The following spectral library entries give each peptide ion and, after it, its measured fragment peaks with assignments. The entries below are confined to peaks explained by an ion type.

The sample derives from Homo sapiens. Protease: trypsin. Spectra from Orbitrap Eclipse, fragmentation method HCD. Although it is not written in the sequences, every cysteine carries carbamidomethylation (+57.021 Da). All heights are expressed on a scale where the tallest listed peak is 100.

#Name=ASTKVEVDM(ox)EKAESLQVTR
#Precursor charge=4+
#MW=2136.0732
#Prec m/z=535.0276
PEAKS
> [131.081,10] <a2>
> [158.093,5] <y1-NH3>
> [159.076,8] <b2>
> [173.093,7] <int AE-CO>
> [175.118,28] <y1>
> [187.108,43] <int VD-CO>
> [201.089,11] <int AE>
> [212.139,9] <int TK-H2O>
> [215.102,10] <int VD>
> [230.150,11] <int TK>
> [243.144,14] <y4-H2O^2>
> [259.141,13] <y2-NH3>
> [276.166,32] <y2>
> [375.234,85] <y3>
> [469.278,9] <b5-H2O>
> [486.266,42] <y4-NH3>
> [487.280,19] <b5>
> [503.292,100] <y4>
> [616.332,17] <b6>
> [626.663,7] <y16^3>
> [644.327,7] <b12-H2O^2>
> [653.329,7] <b12^2>
> [679.850,9] <y12-CH4SO^2>
> [711.836,11] <y12^2>
> [715.390,15] <b7>
> [717.845,13] <b13^2>
> [752.357,17] <b14-H2O^2>
> [761.363,22] <b14^2>
> [825.893,6] <y14^2>
> [830.422,15] <b8>
> [875.439,9] <y15^2>
> [1106.519,7] <b10>
Match confidence: 0.99

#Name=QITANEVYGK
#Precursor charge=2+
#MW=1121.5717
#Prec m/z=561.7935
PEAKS
> [129.102,37] <y1-H2O>
> [130.086,13] <y1-NH3>
> [136.076,20] <immonium Y>
> [145.097,17] <int TA-CO>
> [147.112,31] <y1>
> [173.092,10] <int TA>
> [186.124,13] <y2-H2O>
> [204.134,55] <y2>
> [214.155,74] <a2>
> [224.140,19] <b2-H2O>
> [225.123,7] <b2-NH3>
> [229.119,5] <int EV>
> [242.151,10] <b2>
> [244.092,16] <int NE>
> [287.136,9] <int TAN>
> [315.130,8] <int ANE>
> [326.172,30] <b3-NH3>
> [343.161,7] <int NEV>
> [367.196,86] <y3>
> [416.178,19] <int TANE>
> [466.265,25] <y4>
> [552.787,78] <parent-H2O^2>
> [595.305,13] <y5>
> [639.308,41] <b6-H2O>
> [692.326,11] <y6-NH3>
> [709.349,58] <y6>
> [738.374,26] <b7-H2O>
> [780.385,46] <y7>
> [881.436,100] <y8>
> [901.439,13] <b8-H2O>
> [958.460,7] <b9-H2O>
Match confidence: 0.99